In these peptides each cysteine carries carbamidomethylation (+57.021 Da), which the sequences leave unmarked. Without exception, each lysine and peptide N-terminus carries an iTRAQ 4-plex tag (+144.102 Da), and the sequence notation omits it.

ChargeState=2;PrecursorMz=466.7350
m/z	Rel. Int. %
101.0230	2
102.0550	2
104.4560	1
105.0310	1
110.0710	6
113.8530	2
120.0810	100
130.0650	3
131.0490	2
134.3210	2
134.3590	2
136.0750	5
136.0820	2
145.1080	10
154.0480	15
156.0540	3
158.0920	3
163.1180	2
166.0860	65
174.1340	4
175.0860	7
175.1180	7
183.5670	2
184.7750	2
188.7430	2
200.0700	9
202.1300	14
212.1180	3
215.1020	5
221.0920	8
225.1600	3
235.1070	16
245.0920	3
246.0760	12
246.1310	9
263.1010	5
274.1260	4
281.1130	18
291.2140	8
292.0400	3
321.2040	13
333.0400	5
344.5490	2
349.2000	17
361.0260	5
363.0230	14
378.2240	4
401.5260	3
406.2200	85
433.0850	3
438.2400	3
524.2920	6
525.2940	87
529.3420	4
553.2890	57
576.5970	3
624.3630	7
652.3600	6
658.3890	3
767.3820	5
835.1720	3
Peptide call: GFGFVDF
Reliability: confident
Intensity explained: 71%
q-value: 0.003
Precursor neutral mass: 931.455 Da
Cleavage: one end was not made by the enzyme
Residues whose order the peaks leave open: none
Identified fragments:
m/z 120.0810: imm F
m/z 145.1080: tag ion
m/z 166.0860: y1
m/z 174.1340: a1
m/z 202.1300: b1
m/z 215.1020: int. VD
m/z 263.1010: y2-H2O
m/z 281.1130: y2
m/z 321.2040: a2
m/z 349.2000: b2
m/z 378.2240: a3
m/z 406.2200: b3
m/z 525.2940: a4
m/z 553.2890: b4
m/z 624.3630: a5
m/z 652.3600: b5
m/z 767.3820: b6

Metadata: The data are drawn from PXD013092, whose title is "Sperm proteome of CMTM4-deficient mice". Taxonomy: Mus musculus. Sample details: material: sperm; itraq mix: Cmtm4 knockout and wild type. Peptides were produced with trypsin as the protease. The data come from Q Exactive.